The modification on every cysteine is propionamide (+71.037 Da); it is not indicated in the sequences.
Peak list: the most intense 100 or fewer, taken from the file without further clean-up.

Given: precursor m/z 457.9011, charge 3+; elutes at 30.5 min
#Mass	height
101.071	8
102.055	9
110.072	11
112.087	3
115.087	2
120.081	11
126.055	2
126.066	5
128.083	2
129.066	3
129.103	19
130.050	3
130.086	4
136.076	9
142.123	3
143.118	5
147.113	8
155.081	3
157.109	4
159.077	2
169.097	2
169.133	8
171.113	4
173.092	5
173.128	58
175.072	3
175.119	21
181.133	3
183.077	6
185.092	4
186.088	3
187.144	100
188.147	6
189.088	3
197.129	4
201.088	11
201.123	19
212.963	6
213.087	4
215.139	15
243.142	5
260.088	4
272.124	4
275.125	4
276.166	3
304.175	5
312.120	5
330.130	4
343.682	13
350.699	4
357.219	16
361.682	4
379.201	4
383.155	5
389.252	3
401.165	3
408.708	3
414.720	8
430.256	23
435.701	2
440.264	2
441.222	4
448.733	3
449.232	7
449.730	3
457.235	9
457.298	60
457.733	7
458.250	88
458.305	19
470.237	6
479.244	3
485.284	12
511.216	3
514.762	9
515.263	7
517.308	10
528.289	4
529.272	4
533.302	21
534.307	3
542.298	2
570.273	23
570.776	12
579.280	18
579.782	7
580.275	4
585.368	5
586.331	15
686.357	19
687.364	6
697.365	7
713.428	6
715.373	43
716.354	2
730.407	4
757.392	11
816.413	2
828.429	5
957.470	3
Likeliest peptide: TIEAEAAH(ox)GTVTR
ID confidence: 0.90
PTMs: oxidation on H8 | Monoisotopic mass: 1370.6790 Da | Precursor mass error: +1.8 ppm | Share of listed intensity explained: 37% | Bond coverage: 9 of 12 | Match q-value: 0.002 | Protein match: Isocitrate dehydrogenase [NADP], mitochondrial (IDH2, Q04467) | Location: 341-353 | Residues whose order the peaks leave open: T1-I2, G9-V11
Annotated peaks: 102.06 immonium E, 110.07 immonium H, 112.09 immonium R-NH3, 157.11 y1-H2O, 175.12 y1, 187.14 a2, 188.15 a2 M+1, 197.13 b2-H2O, 215.14 b2, 272.12 int AEA, 276.17 y2, 312.12 int EAE-H2O, 330.13 int EAE, 343.68 y6++, 379.20 y7++, 401.17 int EAEA, 414.72 y8++, 470.24 y9-H2O++, 479.24 y9++, 514.76 y10++, 515.26 y10++ M+1, 533.30 y5, 534.31 y5 M+1, 570.27 y11-H2O++, 570.78 y11-H2O++ M+1, 579.28 y11++, 579.78 y11++ M+1, 686.36 y6, 687.36 y6 M+1, 757.39 y7, 828.43 y8, 957.47 y9

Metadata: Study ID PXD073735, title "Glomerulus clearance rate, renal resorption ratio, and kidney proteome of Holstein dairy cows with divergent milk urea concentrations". In terms of species, the sample is from Bos taurus. The sample: strain: German Holstein; material: kidney cortex and medulla; medium: total mixed ration, 15% crude protein. Digested with trypsin. The peptides were measured on Q Exactive HF.